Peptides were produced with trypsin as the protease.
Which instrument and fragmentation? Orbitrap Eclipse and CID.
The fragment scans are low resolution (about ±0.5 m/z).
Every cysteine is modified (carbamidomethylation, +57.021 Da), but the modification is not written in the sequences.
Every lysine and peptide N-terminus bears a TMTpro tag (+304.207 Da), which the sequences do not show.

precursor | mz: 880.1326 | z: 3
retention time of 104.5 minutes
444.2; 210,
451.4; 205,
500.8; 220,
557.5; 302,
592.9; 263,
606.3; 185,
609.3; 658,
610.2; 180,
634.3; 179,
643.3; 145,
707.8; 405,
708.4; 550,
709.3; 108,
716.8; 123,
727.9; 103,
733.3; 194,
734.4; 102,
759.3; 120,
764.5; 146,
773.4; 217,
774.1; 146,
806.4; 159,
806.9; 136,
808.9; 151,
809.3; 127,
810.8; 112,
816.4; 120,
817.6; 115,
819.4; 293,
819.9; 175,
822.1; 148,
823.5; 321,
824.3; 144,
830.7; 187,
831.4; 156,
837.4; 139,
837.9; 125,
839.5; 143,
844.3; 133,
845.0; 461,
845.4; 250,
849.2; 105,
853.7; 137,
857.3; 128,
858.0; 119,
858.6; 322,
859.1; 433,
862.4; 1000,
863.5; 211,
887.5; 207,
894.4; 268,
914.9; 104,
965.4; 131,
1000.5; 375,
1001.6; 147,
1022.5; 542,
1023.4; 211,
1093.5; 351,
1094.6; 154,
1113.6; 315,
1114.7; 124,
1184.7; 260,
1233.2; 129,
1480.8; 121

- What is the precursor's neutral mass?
  First m/z − 1.00728, then × 3: 2637.376 Da.

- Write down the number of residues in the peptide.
  A total of 23 residues.

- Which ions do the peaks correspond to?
  557.5: b8++
606.3: b3+
609.3: y5+
610.2: y5+ 13C
707.8: b11-H2O++
708.4: y6+
709.3: y6+ 13C
716.8: b11++ or y21+++
727.9: y14++
764.5: b12-H2O++
773.4: b12++
808.9: b13++
816.4: b5+
819.9: y16++
823.5: y7+
824.3: y7+ 13C
837.4: b14++
887.5: b6+
894.4: y8+
965.4: y9+
1000.5: b7+
1001.6: b7+ 13C
1022.5: y10+
1023.4: y10+ 13C
1093.5: y11+
1094.6: y11+ 13C
1113.6: b8+
1114.7: b8+ 13C
1184.7: b9+

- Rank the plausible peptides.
  GEDPLAILATM[Oxidation]LAGAADVPAHER [99%]

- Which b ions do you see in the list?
  b3, b5, b6, b7, b8, b9, b12, b13 and b14.

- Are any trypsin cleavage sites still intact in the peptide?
  No, none.

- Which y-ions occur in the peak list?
  y5, y6, y7, y8, y9, y10, y11, y14 and y16.